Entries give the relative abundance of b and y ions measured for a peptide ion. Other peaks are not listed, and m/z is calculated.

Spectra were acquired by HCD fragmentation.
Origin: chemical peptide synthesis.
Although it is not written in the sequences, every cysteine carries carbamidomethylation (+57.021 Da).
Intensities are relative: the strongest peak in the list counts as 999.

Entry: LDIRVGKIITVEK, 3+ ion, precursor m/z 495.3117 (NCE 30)
147.11 240 y1
229.12 250 b2
276.16 180 y2
295.18 40 y5++
351.72 70 y6++
375.22 130 y3
391.75 120 b7++
448.29 320 b8++
476.27 559 y4
498.30 60 b4
504.83 80 b9++
571.87 50 y10++
589.36 689 y5
597.37 40 b5
628.41 739 y11++
654.39 60 b6
669.41 270 b12++
685.92 999 y12++
702.44 250 y6
782.49 450 b7
895.57 120 b8
1008.66 30 b9

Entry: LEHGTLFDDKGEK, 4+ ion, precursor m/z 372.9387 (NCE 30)
147.11 999 y1
231.14 120 y4++
276.16 350 y2
280.14 30 y7+++
288.65 340 y5++
326.18 40 b6++
333.18 400 y3
346.17 190 y6++
380.19 40 b3
416.21 30 y11+++
419.70 160 y7++
461.27 210 y4
538.26 260 b5
555.28 30 y10++
576.30 270 y5
651.35 100 b6
691.33 549 y6
838.39 200 y7

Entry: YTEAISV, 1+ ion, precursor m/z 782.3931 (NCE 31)
205.12 230 y2
265.12 609 b2
394.16 619 b3
465.20 999 b4
578.28 110 b5

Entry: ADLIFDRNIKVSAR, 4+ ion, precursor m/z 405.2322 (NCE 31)
175.12 80 y1
187.07 90 b2
216.63 10 y4++
246.16 10 y2
280.68 30 y5++
300.16 20 b3
315.20 20 y8+++
333.19 170 y3
396.22 10 b10+++
402.56 70 y10+++
432.26 260 y4
440.26 90 y11+++
472.29 180 y8++
477.95 20 y12+++
516.29 20 y13+++
529.81 130 y9++
560.35 120 y5
603.34 999 y10++
659.88 500 y11++
673.44 10 y6
787.48 20 y7

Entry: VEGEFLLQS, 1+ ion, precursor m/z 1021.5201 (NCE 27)
229.12 110 b2
234.11 260 y2
286.14 110 b3
347.19 150 y3
415.18 250 b4
460.28 100 y4
562.25 320 b5
607.34 110 y5
675.33 999 b6
736.39 40 y6
788.42 649 b7
793.41 40 y7
916.48 280 b8

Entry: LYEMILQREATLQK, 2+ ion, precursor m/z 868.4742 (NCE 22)
147.11 459 y1
275.17 500 y2
277.15 122 b2
388.26 326 y3
406.20 224 b3
489.30 469 y4
537.24 428 b4
560.34 306 y5
650.32 275 b5
665.88 479 y11++
674.85 224 b11++
689.38 102 y6
730.40 398 y12++
795.42 306 b13++
811.93 133 y13++
845.48 367 y7
973.54 245 y8
1047.57 143 b8
1086.63 347 y9
1176.61 275 b9
1199.71 133 y10
1247.65 449 b10
1348.69 500 b11
1461.78 999 b12
1589.84 428 b13

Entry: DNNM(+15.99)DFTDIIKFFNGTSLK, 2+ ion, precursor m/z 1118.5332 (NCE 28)
147.11 180 y1
230.08 130 b2
260.20 190 y2
344.12 240 b3
347.23 270 y3
448.28 60 y4
491.16 270 b4
505.30 340 y5
606.18 360 b5
619.34 420 y6
753.25 220 b6
766.41 679 y7
815.95 310 y14++
854.30 130 b7
873.46 80 y15++
913.48 929 y8
946.98 160 y16++
969.33 260 b8
1004.00 330 y17++
1041.57 999 y9
1061.02 759 y18++
1082.41 190 b9
1154.66 490 y10
1195.49 140 b10
1267.74 490 y11
1382.77 290 y12
1483.82 290 y13
1617.73 60 b13
1630.88 70 y14

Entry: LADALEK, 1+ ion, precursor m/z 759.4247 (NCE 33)
147.11 190 y1
185.13 230 b2
276.16 420 y2
300.16 999 b3
371.19 999 b4
389.24 410 y3
460.28 390 y4
484.28 240 b5
575.30 270 y5
613.32 100 b6
646.34 120 y6

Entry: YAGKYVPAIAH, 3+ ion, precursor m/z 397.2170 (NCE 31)
156.08 999 y1
227.11 679 y2
235.11 180 b2
254.65 579 y5++
292.13 20 b3
340.20 240 y3
411.24 330 y4
420.22 160 b4
449.76 10 y8++
478.27 10 y9++
508.29 659 y5
513.79 30 y10++
583.29 210 b5
607.36 70 y6
682.36 60 b6
770.42 50 y7